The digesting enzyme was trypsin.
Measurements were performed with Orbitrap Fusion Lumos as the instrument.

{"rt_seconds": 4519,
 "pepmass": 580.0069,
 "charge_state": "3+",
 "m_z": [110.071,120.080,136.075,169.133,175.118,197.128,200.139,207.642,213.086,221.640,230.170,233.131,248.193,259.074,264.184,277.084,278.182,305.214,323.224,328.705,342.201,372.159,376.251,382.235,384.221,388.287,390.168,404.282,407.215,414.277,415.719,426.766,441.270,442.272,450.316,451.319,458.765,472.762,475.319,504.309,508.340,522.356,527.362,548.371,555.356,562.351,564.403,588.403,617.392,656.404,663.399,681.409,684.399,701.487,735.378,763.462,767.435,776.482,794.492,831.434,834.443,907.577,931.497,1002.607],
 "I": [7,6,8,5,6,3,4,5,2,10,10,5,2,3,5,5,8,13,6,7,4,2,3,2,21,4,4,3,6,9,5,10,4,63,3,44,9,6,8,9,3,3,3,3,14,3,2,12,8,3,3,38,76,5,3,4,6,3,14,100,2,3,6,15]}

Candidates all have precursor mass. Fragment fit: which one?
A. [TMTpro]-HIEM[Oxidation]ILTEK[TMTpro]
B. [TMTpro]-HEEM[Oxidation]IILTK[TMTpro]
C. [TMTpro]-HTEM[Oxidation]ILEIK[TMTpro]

Select A ([TMTpro]-HIEM[Oxidation]ILTEK[TMTpro]). Totals of matched b and y ions: 11 for A, 3 for B and 4 for C.

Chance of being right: 99%
Fragment annotation:
y1 451.32
y3 681.41
y4 794.49
y5 907.58
b1 442.27
b1^2 221.64
b2 555.36
b2^2 278.18
b3 684.40
b4 831.43
b5^2 472.76
y2-H2O 562.35
y3-H2O 663.40
y4-H2O 776.48
b4-CH4SO 767.44
b4-H2O^2 407.22
a1 414.28
a2 527.36
a3 656.40
internal EM[Oxidation]-H2O 259.07
internal EM[Oxidation] 277.08
internal IEM[Oxidation]-H2O 372.16
internal IEM[Oxidation] 390.17
immonium H 110.07
whole tag 305.21